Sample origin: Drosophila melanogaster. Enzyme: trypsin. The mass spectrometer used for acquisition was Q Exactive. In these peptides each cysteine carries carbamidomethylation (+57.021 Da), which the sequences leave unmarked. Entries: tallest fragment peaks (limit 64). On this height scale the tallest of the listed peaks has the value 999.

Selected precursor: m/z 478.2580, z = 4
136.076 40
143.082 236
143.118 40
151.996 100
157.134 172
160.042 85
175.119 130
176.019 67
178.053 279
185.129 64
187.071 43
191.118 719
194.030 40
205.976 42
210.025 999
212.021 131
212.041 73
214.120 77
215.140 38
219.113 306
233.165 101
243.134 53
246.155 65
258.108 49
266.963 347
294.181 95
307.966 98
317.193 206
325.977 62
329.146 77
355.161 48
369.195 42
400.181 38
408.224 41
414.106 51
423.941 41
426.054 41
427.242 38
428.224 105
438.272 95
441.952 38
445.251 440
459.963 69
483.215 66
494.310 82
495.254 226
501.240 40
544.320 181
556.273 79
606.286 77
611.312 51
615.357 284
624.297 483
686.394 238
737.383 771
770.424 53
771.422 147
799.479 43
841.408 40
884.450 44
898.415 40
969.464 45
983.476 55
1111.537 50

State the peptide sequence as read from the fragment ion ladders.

Precursor m/z 478.2580, charge 4+, neutral mass 1909.003 Da.

Reading from the C-terminal end, the y series starts at water plus a proton (19.018):
y1 175.119: +156.101 = R
y2 246.155: +71.036 = A
y3 317.193: +71.038 = A
y4 445.251: +128.058 = Q
y5 544.320: +99.069 = V
y6 615.357: +71.037 = A
y7 686.394: +71.037 = A
y8 799.479: +113.085 = L/I
Delta mass, final y ion to intact peptide (MH+): 1110.53 = an unread stretch

b ladder, starting at 1.007 for a proton, read from the N-terminus:
b2 143.082: +142.075 = perhaps A + A
b3 214.120: +71.038 = A
b4 329.146: +115.026 = D
b5 400.181: +71.035 = A
b(n) 983.476: +583.295 = an unread stretch
b(n) 1111.537: +128.061 = Q

These steps get as far as [142.075]ADA[583.295]QLAAVQAAR, leaving the gaps open. L = Leu or Ile.

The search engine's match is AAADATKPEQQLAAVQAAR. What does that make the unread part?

The gap of 142.075 is AA, calculated 142.074.
The gap of 583.295 is TKPEQ, calculated 583.297.
Peptide mass: 1909.002 Da (calculated).

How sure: 99%
Annotation: 445.251 = y4 | 615.357 = y6 | 686.394 = y7 | 143.082 = b2 | 317.193 = y3 | 544.320 = y5 | 175.119 = y1 | 428.224 = y4-NH3 | 556.273 = b11++ | 214.120 = b3 | 329.146 = b4 | 483.215 = b6-H2O | 246.155 = y2 | 983.476 = b10 | 611.312 = b7-H2O | 1111.537 = b11 | 258.108 = int AAD | 355.161 = int PEQ | 799.479 = y8 | 427.242 = y4-H2O | 400.181 = b5